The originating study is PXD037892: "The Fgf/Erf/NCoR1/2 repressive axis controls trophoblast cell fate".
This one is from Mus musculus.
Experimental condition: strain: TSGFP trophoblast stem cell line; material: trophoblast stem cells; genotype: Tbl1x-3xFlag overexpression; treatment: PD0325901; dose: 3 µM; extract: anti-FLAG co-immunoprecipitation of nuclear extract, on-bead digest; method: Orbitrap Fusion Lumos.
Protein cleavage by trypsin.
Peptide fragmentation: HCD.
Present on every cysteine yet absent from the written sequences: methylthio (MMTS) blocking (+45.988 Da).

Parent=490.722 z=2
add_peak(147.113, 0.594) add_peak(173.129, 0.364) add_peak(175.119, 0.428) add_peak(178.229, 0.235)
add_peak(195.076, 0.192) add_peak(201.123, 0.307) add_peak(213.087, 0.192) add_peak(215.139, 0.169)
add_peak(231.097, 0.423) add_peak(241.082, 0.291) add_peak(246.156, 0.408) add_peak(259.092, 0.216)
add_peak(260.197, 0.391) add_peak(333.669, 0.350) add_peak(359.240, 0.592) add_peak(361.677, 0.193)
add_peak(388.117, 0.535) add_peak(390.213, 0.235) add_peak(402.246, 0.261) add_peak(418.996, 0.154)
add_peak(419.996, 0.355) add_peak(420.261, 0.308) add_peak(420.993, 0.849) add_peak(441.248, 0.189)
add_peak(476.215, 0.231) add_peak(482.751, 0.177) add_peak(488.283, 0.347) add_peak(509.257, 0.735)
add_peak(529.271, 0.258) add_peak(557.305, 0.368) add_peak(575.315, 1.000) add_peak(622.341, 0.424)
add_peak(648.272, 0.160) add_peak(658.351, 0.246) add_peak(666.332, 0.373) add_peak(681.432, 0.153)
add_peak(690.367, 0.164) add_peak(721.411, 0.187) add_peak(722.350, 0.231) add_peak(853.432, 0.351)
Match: EEM[Oxidation]SELAR - near certain
Elemental formula: C38H65N11O17S | Monoisotopic mass: 979.4281 Da | Matched intensity: 39% | Backbone bonds with an ion: 6 of 7 | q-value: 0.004 | Source protein: Unconventional myosin-XVIIIa (Myo18a, Q9JMH9) | Location: 1881-1888 | Protein's organism: Mus musculus | Observed mass: 979.429 Da | Order not fixed by the main ion series: none
Fragment assignments:
175.119	y1
246.156	y2
359.240	y3
488.283	y4
575.315	y5
722.350	y6
361.677	y6(2+)
259.092	b2
557.305	y5-H2O
658.351	y6-CH4SO
241.082	b2-H2O
388.117	b3-H2O
231.097	a2